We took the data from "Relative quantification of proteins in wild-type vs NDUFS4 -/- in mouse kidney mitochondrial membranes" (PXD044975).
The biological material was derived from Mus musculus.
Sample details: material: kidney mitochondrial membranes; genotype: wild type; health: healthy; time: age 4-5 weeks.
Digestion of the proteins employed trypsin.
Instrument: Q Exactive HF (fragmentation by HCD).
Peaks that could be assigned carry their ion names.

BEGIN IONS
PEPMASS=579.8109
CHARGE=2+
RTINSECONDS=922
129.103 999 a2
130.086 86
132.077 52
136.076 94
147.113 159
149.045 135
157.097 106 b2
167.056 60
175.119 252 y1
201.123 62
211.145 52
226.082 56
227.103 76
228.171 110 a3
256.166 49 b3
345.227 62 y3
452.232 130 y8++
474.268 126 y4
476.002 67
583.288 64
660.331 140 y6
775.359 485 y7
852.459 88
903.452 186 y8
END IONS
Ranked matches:
* GVVKDADEAVR: high
Modified residues: none | Calculated mass: 1157.6041 Da | Share of listed intensity explained: 72% | Backbone bonds with an ion: 7 of 10 | Protein match: Propionyl-CoA carboxylase alpha chain, mitochondrial (Pcca, Q91ZA3) | Residues: 193-203 | Organism: Mus musculus | Neutral mass: 1157.607 Da | Termini: one end was not made by the enzyme | Order taken from the database: G1-V2, A6-D7, A9-V10